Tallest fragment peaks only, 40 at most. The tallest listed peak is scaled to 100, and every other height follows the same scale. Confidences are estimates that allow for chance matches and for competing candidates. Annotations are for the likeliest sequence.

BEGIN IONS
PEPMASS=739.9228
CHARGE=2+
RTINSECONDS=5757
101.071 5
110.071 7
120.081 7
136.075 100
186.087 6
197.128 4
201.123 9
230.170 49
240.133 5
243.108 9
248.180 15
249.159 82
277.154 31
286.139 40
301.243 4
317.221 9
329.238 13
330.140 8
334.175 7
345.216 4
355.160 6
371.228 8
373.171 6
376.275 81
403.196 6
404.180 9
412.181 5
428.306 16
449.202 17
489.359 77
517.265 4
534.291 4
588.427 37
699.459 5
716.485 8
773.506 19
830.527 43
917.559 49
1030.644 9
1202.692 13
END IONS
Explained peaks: 101.071: Imm-Q | 136.075: Imm-Y | 186.087: GQ internal | 201.123: LS internal | 230.170: intact tag | 243.108: GGQ internal | 249.159: a(2)+ | 277.154: b(2)+ | 286.139: LGD internal | 330.140: SGGQ internal | 334.175: b(3)+ | 373.171: GDLS internal | 376.275: y(1)+ | 449.202: b(4)+ | 489.359: y(2)+ | 588.427: y(3)+ | 699.459: y(4)-NH3+ | 716.485: y(4)+ | 773.506: y(5)+ | 830.527: y(6)+ | 917.559: y(7)+ | 1030.644: y(8)+ | 1202.692: y(10)+
Call: YLGDLSGGQVLK[+229.1629]
Confidence in the match: 0.99
Runners-up: none
Mods: a TMT 6/10/11-plex tag on K12; Intensity explained: 85%; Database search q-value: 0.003; Protein match: Heme oxygenase 1 (Hmox1, P14901); Organism: Mus musculus; Measured neutral mass: 1477.831 Da

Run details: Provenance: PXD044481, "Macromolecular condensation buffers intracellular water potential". Species of origin: Mus musculus. Recorded for this sample: material: primary lung fibroblasts; tmt channels: control, hypoosmotic, hyperosmotic, low temperature, high temperature (duplicates) mixed in one run. The enzyme used for digestion was trypsin. Instrument = Q Exactive; fragmentation = HCD.